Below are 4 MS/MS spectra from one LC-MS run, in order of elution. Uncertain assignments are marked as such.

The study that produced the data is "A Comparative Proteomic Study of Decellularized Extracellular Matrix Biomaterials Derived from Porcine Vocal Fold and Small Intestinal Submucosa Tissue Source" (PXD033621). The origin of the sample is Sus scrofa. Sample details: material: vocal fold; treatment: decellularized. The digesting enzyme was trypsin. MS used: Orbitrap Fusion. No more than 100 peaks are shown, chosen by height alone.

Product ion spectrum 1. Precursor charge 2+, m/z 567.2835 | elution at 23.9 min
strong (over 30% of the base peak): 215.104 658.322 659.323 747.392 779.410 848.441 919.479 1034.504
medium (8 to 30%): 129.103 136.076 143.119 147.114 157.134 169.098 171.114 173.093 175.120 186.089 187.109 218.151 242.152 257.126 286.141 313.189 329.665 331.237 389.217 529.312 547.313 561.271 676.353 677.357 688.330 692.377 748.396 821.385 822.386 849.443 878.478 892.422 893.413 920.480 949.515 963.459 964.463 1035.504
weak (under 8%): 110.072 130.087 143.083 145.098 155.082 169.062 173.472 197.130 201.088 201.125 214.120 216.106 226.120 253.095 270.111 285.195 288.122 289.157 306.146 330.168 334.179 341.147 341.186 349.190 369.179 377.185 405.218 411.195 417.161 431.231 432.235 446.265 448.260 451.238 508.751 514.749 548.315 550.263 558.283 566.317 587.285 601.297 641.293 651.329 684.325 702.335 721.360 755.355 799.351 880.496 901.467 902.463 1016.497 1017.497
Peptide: unknown
Precursor neutral mass: 1132.552 Da

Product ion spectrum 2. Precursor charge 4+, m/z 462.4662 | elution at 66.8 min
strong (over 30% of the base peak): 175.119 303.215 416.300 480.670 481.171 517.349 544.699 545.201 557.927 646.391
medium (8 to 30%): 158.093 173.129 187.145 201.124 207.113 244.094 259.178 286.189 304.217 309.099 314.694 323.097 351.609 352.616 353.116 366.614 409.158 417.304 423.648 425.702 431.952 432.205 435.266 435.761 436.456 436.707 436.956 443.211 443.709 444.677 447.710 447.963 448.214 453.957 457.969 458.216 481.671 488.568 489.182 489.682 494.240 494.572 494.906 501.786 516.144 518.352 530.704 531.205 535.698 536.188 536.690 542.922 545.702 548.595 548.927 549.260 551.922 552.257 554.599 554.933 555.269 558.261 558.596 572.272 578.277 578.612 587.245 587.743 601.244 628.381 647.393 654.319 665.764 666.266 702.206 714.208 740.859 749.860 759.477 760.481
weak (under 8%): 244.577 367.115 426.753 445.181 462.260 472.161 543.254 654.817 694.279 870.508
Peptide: NAYEESLDQLETLKR plus a calcium ion in place of two protons (+37.947 Da), site not determined (prob. 90%)
Precursor neutral mass: 1845.836 Da
Labelled peaks:
m/z 158.093: a2
m/z 173.129: internal SL-CO
m/z 175.119: y1
m/z 201.124: internal SL
m/z 244.094: internal DQ
m/z 259.178: y4 2+
m/z 286.189: y2-NH3
m/z 303.215: y2
m/z 304.217: y2 13C
m/z 314.694: y5-H2O 2+
m/z 416.300: y3
m/z 417.304: y3 13C
m/z 435.266: y7-H2O 2+
m/z 435.761: y7-NH3 2+
m/z 457.969: p-H2O 4+
m/z 458.216: p-NH3 4+
m/z 501.786: y8 2+
m/z 516.144: b4
m/z 517.349: y4
m/z 518.352: y4 13C
m/z 554.599: y13 3+
m/z 554.933: y13 3+ 13C
m/z 555.269: y13 3+ 13C2
m/z 578.277: y14 3+
m/z 578.612: y14 3+ 13C
m/z 628.381: y5-H2O
m/z 646.391: y5
m/z 647.393: y5 13C
m/z 714.208: b6-H2O
m/z 740.859: y12-H2O 2+
m/z 749.860: y12 2+
m/z 759.477: y6
m/z 760.481: y6 13C
m/z 870.508: y7-NH3

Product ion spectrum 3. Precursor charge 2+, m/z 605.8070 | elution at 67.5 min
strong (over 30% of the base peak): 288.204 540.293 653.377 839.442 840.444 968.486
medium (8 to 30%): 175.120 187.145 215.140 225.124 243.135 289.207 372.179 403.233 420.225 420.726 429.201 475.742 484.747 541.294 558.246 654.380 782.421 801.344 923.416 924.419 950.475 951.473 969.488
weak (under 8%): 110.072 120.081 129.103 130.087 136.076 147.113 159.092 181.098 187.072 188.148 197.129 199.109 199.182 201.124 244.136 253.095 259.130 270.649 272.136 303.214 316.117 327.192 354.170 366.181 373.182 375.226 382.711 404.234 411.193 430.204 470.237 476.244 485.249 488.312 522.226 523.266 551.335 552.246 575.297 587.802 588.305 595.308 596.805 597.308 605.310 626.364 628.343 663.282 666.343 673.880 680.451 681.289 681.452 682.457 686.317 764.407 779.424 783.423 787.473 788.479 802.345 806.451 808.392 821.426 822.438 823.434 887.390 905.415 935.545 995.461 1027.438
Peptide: [Formyl]-TLEGELHDLR (prob. 90%)
Mods: formylation on the N-terminus | Chemical formula: C51H83N15O19 | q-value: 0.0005 | Precursor neutral mass: 1209.599 Da
Labelled peaks:
m/z 110.072: immonium H
m/z 175.120: y1
m/z 187.072: internal EG
m/z 215.140: a2
m/z 225.124: b2-H2O
m/z 243.135: b2
m/z 244.136: b2 13C
m/z 253.095: internal HD
m/z 288.204: y2
m/z 289.207: y2 13C
m/z 316.117: internal EGE
m/z 327.192: y5 2+
m/z 354.170: b3-H2O
m/z 366.181: internal LHD
m/z 372.179: b3
m/z 373.182: b3 13C
m/z 382.711: y6-H2O 2+
m/z 403.233: y3
m/z 404.234: y3 13C
m/z 411.193: b4-H2O
m/z 420.225: y7 2+
m/z 420.726: y7 2+ 13C
m/z 429.201: b4
m/z 430.204: b4 13C
m/z 475.742: y8-H2O 2+
m/z 476.244: y8-H2O 2+ 13C
m/z 484.747: y8 2+
m/z 485.249: y8 2+ 13C
m/z 523.266: y4-NH3
m/z 540.293: y4
m/z 541.294: y4 13C
m/z 558.246: b5
m/z 596.805: p-H2O 2+
m/z 597.308: p-H2O 2+ 13C
m/z 653.377: y5
m/z 654.380: y5 13C
m/z 764.407: y6-H2O
m/z 782.421: y6
m/z 783.423: y6 13C
m/z 808.392: b7
m/z 821.426: y7-H2O
m/z 839.442: y7
m/z 840.444: y7 13C
m/z 923.416: b8
m/z 924.419: b8 13C
m/z 950.475: y8-H2O
m/z 951.473: y8-H2O 13C
m/z 968.486: y8
m/z 969.488: y8 13C

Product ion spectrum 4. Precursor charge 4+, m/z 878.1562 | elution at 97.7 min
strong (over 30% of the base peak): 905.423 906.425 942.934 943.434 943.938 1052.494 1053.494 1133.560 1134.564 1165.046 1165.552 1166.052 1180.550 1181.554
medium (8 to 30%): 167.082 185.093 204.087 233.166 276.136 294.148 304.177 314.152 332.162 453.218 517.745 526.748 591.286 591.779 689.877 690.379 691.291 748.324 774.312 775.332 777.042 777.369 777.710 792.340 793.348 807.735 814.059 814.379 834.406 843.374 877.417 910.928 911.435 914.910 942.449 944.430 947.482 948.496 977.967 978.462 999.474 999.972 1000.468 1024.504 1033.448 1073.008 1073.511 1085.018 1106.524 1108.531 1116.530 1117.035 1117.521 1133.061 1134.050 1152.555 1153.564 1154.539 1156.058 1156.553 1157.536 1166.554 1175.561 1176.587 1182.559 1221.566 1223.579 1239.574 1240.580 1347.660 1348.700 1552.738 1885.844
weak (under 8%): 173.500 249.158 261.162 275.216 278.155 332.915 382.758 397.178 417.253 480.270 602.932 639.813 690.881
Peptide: FRC[Carboxymethyl]PETLFQPSFIGM[Oxidation]ESAGIHETTYNSIMK picked at isotope +1 (prob. 75%)
Precursor neutral mass: 3508.596 Da (M+1 peak)
Labelled peaks:
m/z 278.155: y2
m/z 304.177: b2
m/z 314.152: internal PSF-H2O
m/z 332.162: internal PSF
m/z 453.218: b7 2+
m/z 517.745: b8-H2O 2+
m/z 526.748: b8 2+
m/z 691.291: b5
m/z 777.042: y21 3+
m/z 792.340: b6
m/z 793.348: b6 13C
m/z 905.423: b7
m/z 906.425: b7 13C
m/z 910.928: y17-CH4SO 2+
m/z 911.435: y17-CH4SO 2+ 13C
m/z 942.934: y17 2+
m/z 943.434: y17 2+ 13C
m/z 943.938: y17 2+ 13C2
m/z 999.474: y18 2+
m/z 999.972: y18 2+ 13C
m/z 1000.468: y18 2+ 13C2
m/z 1024.504: a8
m/z 1052.494: b8
m/z 1053.494: b8 13C
m/z 1073.008: y19 2+
m/z 1073.511: y19 2+ 13C
m/z 1116.530: y20 2+
m/z 1117.035: y20 2+ 13C
m/z 1152.555: a9
m/z 1153.564: a9 13C
m/z 1156.058: y21-H2O 2+
m/z 1156.553: y21-H2O 2+ 13C
m/z 1165.046: y21 2+
m/z 1165.552: y21 2+ 13C
m/z 1166.052: y21 2+ 13C2
m/z 1166.554: y21 2+ 13C3
m/z 1180.550: b9
m/z 1181.554: b9 13C
m/z 1182.559: b9 13C2
m/z 1223.579: y10